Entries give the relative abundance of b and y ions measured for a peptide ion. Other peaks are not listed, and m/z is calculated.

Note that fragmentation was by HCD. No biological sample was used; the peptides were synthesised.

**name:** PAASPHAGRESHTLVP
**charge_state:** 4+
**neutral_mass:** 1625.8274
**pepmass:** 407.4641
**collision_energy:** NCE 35
116.07, 999 "y(1)"
169.10, 227 "b(2)"
215.14, 59 "y(2)"
240.13, 129 "b(3)"
281.14, 88 "b(6)(2+)"
316.66, 34 "b(7)(2+)"
327.17, 108 "b(4)"
400.20, 136 "b(12)(3+)"
424.22, 45 "b(5)"
433.88, 67 "b(13)(3+)"
531.26, 99 "b(11)(2+)"
599.79, 105 "b(12)(2+)"
650.31, 56 "b(13)(2+)"
1387.71, 35 "y(13)"
END

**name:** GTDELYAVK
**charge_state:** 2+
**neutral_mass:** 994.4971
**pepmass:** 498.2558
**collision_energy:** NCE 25
147.11, 175 "y(1)"
159.08, 395 "b(2)"
246.18, 86 "y(2)"
274.10, 51 "b(3)"
317.22, 162 "y(3)"
403.15, 69 "b(4)"
419.22, 51 "y(7)(2+)"
469.75, 83 "y(8)(2+)"
480.28, 344 "y(4)"
516.23, 37 "b(5)"
593.37, 314 "y(5)"
679.29, 13 "b(6)"
722.41, 283 "y(6)"
750.33, 22 "b(7)"
837.44, 999 "y(7)"
849.40, 17 "b(8)"
END

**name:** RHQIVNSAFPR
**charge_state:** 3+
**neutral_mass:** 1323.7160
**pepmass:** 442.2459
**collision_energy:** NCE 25
147.59, 4 "b(2)(2+)"
175.12, 34 "y(1)"
210.12, 20 "y(3)(2+)"
211.62, 312 "b(3)(2+)"
268.16, 550 "b(4)(2+)"
272.17, 127 "y(2)"
289.16, 8 "y(5)(2+)"
294.17, 99 "b(2)"
317.69, 265 "b(5)(2+)"
346.18, 24 "y(6)(2+)"
374.71, 243 "b(6)(2+)"
395.71, 24 "y(7)(2+)"
418.23, 92 "b(7)(2+)"
419.24, 299 "y(3)"
422.23, 415 "b(3)"
453.75, 21 "b(8)(2+)"
490.28, 258 "y(4)"
535.31, 584 "b(4)"
577.31, 388 "y(5)"
634.38, 192 "b(5)"
691.35, 999 "y(6)"
748.42, 59 "b(6)"
790.42, 220 "y(7)"
835.45, 12 "b(7)"
903.50, 27 "y(8)"
906.49, 15 "b(8)"
END